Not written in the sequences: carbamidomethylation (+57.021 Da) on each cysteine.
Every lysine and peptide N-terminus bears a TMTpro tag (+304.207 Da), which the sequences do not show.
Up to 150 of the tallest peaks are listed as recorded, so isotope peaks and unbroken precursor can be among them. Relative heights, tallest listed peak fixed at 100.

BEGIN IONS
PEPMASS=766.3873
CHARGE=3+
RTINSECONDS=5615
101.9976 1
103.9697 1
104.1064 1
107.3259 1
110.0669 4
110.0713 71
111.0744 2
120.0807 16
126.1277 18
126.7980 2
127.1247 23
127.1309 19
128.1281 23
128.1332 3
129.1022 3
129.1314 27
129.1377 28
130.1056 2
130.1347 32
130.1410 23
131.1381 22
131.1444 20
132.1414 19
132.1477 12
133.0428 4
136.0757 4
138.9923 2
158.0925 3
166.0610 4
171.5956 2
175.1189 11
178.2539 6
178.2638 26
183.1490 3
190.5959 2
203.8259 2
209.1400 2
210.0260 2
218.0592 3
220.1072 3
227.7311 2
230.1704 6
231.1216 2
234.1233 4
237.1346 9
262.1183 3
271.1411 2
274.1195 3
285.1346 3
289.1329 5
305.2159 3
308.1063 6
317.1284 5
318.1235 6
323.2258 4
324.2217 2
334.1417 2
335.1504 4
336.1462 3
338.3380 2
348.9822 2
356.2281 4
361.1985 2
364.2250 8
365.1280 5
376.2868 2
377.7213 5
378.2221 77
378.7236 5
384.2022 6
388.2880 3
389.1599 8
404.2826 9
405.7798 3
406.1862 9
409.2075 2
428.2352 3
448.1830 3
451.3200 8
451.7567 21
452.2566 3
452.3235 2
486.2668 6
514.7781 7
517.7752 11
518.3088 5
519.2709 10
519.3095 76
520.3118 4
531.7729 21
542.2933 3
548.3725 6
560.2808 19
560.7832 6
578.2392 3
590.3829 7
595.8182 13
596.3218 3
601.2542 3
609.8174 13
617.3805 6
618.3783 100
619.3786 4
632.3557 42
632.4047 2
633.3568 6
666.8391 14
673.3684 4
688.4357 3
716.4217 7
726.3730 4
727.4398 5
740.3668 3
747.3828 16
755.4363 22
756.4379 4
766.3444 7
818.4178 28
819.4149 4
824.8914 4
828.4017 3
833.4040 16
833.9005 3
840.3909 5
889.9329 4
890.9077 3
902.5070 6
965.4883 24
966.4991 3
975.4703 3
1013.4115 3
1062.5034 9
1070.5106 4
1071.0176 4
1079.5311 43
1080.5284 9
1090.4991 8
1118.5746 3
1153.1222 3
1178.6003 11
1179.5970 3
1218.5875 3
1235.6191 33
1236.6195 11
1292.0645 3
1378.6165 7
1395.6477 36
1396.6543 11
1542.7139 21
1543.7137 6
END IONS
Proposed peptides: {"VDVHFCGVNFADILACR": "99%"}
Mods: only the fixed ones
Elemental formula: C95[13C]7H158N26[15N]2O28S2
Mass error: -0.7 ppm
Matched peaks: 110.0713 -> immonium H, 111.0744 -> immonium H isotope, 120.0807 -> immonium F, 126.1277 -> tag reporter, 127.1247 -> tag reporter, 127.1309 -> tag reporter, 128.1281 -> tag reporter, 128.1332 -> tag reporter, 129.1314 -> tag reporter, 129.1377 -> tag reporter, 130.1347 -> tag reporter, 130.1410 -> tag reporter, 131.1381 -> tag reporter, 131.1444 -> tag reporter, 132.1414 -> tag reporter, 132.1477 -> tag reporter, 133.0428 -> immonium C(cam), 158.0925 -> y1-NH3, 175.1189 -> y1, 209.1400 -> VH-CO internal, 218.0592 -> CG internal, 234.1233 -> NF-CO internal, 237.1346 -> VH internal, 262.1183 -> NF internal, 271.1411 -> GVN internal, 285.1346 -> HF internal, 305.2159 -> whole tag, 308.1063 -> FC internal, 317.1284 -> CGV internal, 318.1235 -> y2-NH3, 334.1417 -> FAD internal, 335.1504 -> y2, 365.1280 -> FCG internal, 376.2868 -> a1, 378.2221 -> b4++, 378.7236 -> b4++ isotope, 384.2022 -> VHF internal, 389.1599 -> y3-NH3, 404.2826 -> b1, 406.1862 -> y3, 448.1830 -> NFAD internal, 451.7567 -> b5++, 452.2566 -> b5++ isotope, 519.2709 -> y4, 519.3095 -> b2, 520.3118 -> b2 isotope, 531.7729 -> b6++, 560.2808 -> b7++, 560.7832 -> b7++ isotope, 590.3829 -> a3, 609.8174 -> b8++, 618.3783 -> b3, 619.3786 -> b3 isotope, 632.3557 -> y5, 633.3568 -> y5 isotope, 666.8391 -> b9++, 727.4398 -> a4, 740.3668 -> b10++, 747.3828 -> y6, 755.4363 -> b4, 756.4379 -> b4 isotope, 818.4178 -> y7, 819.4149 -> y7 isotope, 824.8914 -> b12-NH3++, 833.4040 -> b12++, 833.9005 -> b12++ isotope, 840.3909 -> y14++, 902.5070 -> b5, 965.4883 -> y8, 966.4991 -> y8 isotope, 1062.5034 -> y9-NH3, 1079.5311 -> y9, 1080.5284 -> y9 isotope, 1178.6003 -> y10, 1179.5970 -> y10 isotope, 1218.5875 -> y11-NH3, 1235.6191 -> y11, 1236.6195 -> y11 isotope, 1378.6165 -> y12-NH3, 1395.6477 -> y12, 1396.6543 -> y12 isotope, 1542.7139 -> y13, 1543.7137 -> y13 isotope

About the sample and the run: Sample origin: Mus musculus. Protein digestion was performed with trypsin. Acquisition details: instrument Orbitrap Fusion Lumos, fragmentation HCD.